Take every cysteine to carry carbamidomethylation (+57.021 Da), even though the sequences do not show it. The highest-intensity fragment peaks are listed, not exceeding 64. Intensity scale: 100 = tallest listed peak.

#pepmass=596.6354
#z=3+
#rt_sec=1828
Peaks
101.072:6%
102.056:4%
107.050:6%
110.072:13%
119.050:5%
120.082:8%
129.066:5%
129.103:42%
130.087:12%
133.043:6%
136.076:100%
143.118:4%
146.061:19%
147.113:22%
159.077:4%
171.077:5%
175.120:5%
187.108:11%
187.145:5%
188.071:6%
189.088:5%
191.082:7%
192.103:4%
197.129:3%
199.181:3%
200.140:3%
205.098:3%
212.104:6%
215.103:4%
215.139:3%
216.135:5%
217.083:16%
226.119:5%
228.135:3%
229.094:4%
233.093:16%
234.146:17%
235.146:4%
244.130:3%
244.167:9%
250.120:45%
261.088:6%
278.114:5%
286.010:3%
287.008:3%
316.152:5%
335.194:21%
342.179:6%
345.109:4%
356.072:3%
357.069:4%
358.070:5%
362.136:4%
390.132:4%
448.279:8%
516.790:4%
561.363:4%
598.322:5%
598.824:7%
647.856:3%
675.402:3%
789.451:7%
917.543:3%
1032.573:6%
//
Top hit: NYTDVYDKNNLLTSK (prob. 0.99)
Molecular formula: C78H122N20O28 | Precursor mass error: +5.9 ppm | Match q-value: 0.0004
Fragment assignments: 129.103: y(1)-H2O; 130.087: y(1)-NH3; 136.076: imm Y; 147.113: y(1); 171.077: internal TS-H2O; 187.108: internal DV-CO; 187.145: internal LT-CO; 189.088: internal TS; 197.129: internal LT-H2O; 200.140: internal NL-CO; 215.103: internal DV; 215.139: internal LT; 216.135: y(2)-H2O; 217.083: internal TD; 228.135: internal NL; 229.094: internal NN; 234.146: y(2); 244.130: internal DK; 250.120: a(2); 261.088: b(2)-NH3; 278.114: b(2); 316.152: internal TDV; 335.194: y(3); 342.179: internal NNL; 362.136: b(3)-NH3; 448.279: y(4); 516.790: y(9)++; 561.363: y(5); 598.322: y(10)++; 598.824: y(10)++ 13C; 647.856: y(11)++; 675.402: y(6); 789.451: y(7); 917.543: y(8); 1032.573: y(9)

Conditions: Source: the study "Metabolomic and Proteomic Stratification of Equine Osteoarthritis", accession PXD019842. Organism of origin: Equus caballus. Sample conditions: material: synovial fluid; extract: native (no depletion). The protein sample was treated with trypsin for digestion. Data were collected on Q Exactive.